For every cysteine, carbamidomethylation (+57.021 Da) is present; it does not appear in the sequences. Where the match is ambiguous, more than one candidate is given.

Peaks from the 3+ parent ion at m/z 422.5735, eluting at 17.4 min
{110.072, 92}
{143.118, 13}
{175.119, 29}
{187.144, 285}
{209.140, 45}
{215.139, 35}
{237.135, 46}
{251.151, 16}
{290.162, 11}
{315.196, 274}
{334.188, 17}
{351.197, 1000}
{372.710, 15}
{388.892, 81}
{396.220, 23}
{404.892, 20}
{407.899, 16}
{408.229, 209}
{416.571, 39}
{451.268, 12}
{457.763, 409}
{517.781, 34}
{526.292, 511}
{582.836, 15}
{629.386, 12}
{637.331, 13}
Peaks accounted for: y9 3+ = 351.20 | y9 2+ = 526.29 | y8 2+ = 457.76 | a2 = 187.14 | y5 2+ = 315.20 | y7 2+ = 408.23 | imm. H = 110.07 | y10 3+ = 388.89 | internal HV = 237.14 | internal HV-CO = 209.14 | precursor-H2O 3+ = 416.57 | b2 = 215.14 | y9-NH3 2+ = 517.78 | y1 = 175.12 | b3-H2O = 334.19 | internal LH = 251.15 | y10 2+ = 582.84 | y6 2+ = 372.71 | b6 = 637.33 | y5 = 629.39 | b4 = 451.27
Peptide call: TLHVADAQRVR (confident)
PTMs: none | Formula: C53H92N20O16 | Error: -1.1 ppm | Intensity explained: 97% | Residues the ladder does not order: A7-V10

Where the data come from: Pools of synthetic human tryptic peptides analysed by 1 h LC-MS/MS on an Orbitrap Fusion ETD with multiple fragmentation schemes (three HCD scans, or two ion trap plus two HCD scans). Sample details: run type: standard. Fragmentation mode: HCD. The sample consists of synthetic peptides.